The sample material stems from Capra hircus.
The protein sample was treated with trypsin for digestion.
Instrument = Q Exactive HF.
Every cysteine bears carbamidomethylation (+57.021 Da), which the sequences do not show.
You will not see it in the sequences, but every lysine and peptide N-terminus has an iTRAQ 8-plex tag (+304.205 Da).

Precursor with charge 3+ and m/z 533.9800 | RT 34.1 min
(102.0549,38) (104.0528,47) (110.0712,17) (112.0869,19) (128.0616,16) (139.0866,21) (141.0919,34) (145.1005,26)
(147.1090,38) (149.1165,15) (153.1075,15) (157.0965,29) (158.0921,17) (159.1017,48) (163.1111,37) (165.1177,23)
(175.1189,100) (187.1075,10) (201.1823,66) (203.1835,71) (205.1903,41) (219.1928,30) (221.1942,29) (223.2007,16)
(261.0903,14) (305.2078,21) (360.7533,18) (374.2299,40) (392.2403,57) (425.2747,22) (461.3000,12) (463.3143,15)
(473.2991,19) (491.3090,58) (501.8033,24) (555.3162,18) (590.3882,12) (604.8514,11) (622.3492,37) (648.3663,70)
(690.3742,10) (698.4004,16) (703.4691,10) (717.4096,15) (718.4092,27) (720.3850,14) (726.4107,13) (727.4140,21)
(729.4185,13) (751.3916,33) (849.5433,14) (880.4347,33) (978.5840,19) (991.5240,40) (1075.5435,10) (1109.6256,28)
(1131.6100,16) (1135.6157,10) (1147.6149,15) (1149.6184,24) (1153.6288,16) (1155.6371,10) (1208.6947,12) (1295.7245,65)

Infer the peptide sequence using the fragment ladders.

The precursor appears at m/z 533.9800 with charge 3+; its neutral mass is 1598.918 Da.

From the C-terminus, the y series, with water plus one proton (19.018) as its origin:
y1 175.1189: +156.1011 = R
y? 849.5433: +674.4244 = a gap of unknown composition
y? 978.5840: +129.0407 = E
y? 1109.6256: +131.0416 = M
y? 1208.6947: +99.0691 = V
MH+ exceeds the last y ion by 391.23, corresponding to S with the terminal +304.21

b series | from N-terminus | start H+ (1.007):
b1 392.2403: +391.2330 = S with the terminal +304.21
b2 491.3090: +99.0687 = V
b3 622.3492: +131.0402 = M
b4 751.3916: +129.0424 = E
b5 880.4347: +129.0431 = E
(MH+ - H2O) less the final b ion: 701.48 = a gap of unknown composition

Given the precursor mass, the b ion at 880.4347 and the y ion at 175.1189 break bonds that are 545.38 apart: a gap that fits K(+304.21) + L/I (order open)

The steps fix SVMEE[gap 545.38]R, where a mass stands for residues that they leave open.

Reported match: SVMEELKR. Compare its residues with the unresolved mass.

545.38: LK(itraq8), 545.384 by calculation
The peptide's calculated mass is 1598.928 Da.

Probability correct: 0.99
Annotated peaks: 175.1189 y1, 491.3090 b2, 392.2403 b1, 104.0528 imm M, 102.0549 imm E, 622.3492 b3, 751.3916 b4, 880.4347 b5, 1109.6256 y6, 425.2747 y4^2+, 978.5840 y5, 473.2991 b2-H2O, 112.0869 imm R-NH3, 555.3162 y6^2+, 360.7533 y3^2+, 158.0921 y1-NH3, 463.3143 a2, 849.5433 y4, 590.3882 y2-NH3, 1208.6947 y7, 604.8514 y7^2+, 703.4691 y3-NH3